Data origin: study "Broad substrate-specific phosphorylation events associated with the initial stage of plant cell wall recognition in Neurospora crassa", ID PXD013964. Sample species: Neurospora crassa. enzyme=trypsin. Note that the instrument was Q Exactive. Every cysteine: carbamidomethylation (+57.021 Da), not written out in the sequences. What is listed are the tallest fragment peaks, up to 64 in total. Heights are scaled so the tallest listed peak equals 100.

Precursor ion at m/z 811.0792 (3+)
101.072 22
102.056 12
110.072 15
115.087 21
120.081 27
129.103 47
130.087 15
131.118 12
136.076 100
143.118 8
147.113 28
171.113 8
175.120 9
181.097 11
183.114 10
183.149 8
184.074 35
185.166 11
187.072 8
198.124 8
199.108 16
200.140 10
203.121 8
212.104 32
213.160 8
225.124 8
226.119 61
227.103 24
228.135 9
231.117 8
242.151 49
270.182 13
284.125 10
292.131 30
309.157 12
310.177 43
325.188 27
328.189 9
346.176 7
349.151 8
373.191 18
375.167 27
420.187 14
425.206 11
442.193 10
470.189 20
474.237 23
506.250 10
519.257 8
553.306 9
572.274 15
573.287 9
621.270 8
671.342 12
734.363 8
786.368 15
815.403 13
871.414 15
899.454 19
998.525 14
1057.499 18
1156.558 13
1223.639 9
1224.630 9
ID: AGYQVIGLPNYVVWHIDTEEK 99%
Modified residues: none
Chemical formula: C113H167N27O33
Monoisotopic mass: 2430.2220 Da
Precursor error: -2.5 ppm
Intensity explained: 43%
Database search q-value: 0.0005
Protein match: Mannan polymerase II complex ANP1 subunit (NCU08939, Q1K6S3)
Protein positions: 380-400
Assignments: 101.072 is a2, 102.056 is imm E, 110.072 is imm H, 129.103 is y1-H2O, 130.087 is y1-NH3, 136.076 is imm Y, 147.113 is y1, 270.182 is int(VIG), 292.131 is b3, 325.188 is int(LPN), 349.151 is int(GYQ), 375.167 is int(PNY), 420.187 is b4, 474.237 is int(PNYV), 506.250 is y4, 519.257 is b5, 621.270 is y5, 671.342 is b7-H2O, 734.363 is y6, 815.403 is y13(2+), 871.414 is y7, 1057.499 is y8, 1156.558 is y9